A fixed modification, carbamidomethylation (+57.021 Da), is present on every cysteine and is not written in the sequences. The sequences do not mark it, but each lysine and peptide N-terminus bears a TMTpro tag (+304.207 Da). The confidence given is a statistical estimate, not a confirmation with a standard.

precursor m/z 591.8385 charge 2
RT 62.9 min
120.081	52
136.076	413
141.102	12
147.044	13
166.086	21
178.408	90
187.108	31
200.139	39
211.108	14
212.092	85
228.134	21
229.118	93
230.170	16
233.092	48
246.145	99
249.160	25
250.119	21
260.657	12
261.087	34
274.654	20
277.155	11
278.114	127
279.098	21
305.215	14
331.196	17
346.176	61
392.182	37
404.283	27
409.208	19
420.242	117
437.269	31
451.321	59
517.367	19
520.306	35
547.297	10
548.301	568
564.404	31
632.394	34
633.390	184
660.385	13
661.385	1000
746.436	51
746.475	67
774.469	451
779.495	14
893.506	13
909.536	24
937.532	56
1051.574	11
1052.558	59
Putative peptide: DQLIYNL
Certainty: confident
Also possible: nothing close
Chemical formula: C48[13C]7H88N10[15N]2O16; Calculated mass: 1181.6617 Da; Intensity explained: 78%; Protein: L-lactate dehydrogenase A chain (LDHA, P00338); Protein positions: 6-12; Protein's organism: Homo sapiens; Observed mass: 1181.662 Da; Termini: one end was not made by the enzyme
Fragment assignments:
120.081	52 "n/a"
136.076	413 "Imm-Y"
141.102	12 "n/a"
147.044	13 "n/a"
166.086	21 "n/a"
178.408	90 "n/a"
187.108	31 "n/a"
200.139	39 "n/a"
211.108	14 "n/a"
212.092	85 "n/a"
228.134	21 "y2-H2O"
229.118	93 "y2-NH3"
230.170	16 "n/a"
233.092	48 "n/a"
246.145	99 "y2"
249.160	25 "IY-CO internal"
250.119	21 "YN-CO internal"
260.657	12 "n/a"
261.087	34 "n/a"
274.654	20 "n/a"
277.155	11 "IY internal"
278.114	127 "YN internal"
279.098	21 "n/a"
305.215	14 "whole tag"
331.196	17 "n/a"
346.176	61 "n/a"
392.182	37 "y3-NH3"
404.283	27 "n/a"
409.208	19 "y3"
420.242	117 "b1"
437.269	31 "n/a"
451.321	59 "n/a"
517.367	19 "n/a"
520.306	35 "a2"
547.297	10 "n/a"
548.301	568 "b2"
564.404	31 "n/a"
632.394	34 "n/a"
633.390	184 "a3"
660.385	13 "n/a"
661.385	1000 "b3"
746.436	51 "n/a"
746.475	67 "a4"
774.469	451 "b4"
779.495	14 "n/a"
893.506	13 "n/a"
909.536	24 "a5"
937.532	56 "b5"
1051.574	11 "b6"
1052.558	59 "n/a"

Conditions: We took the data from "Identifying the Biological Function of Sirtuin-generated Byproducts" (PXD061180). The sample is from Homo sapiens. Conditions of this sample: strain: HCT116; material: cell lysate; extract: soluble fraction after 48-58 °C heat gradient; multiplexed treatments: water control, O-acetyl-ADP-ribose, ADP-ribose, nicotinamide, NAD, AMP (1 mM each). The peptides result from digestion with trypsin. Data were collected with HCD fragmentation on Orbitrap Fusion Lumos.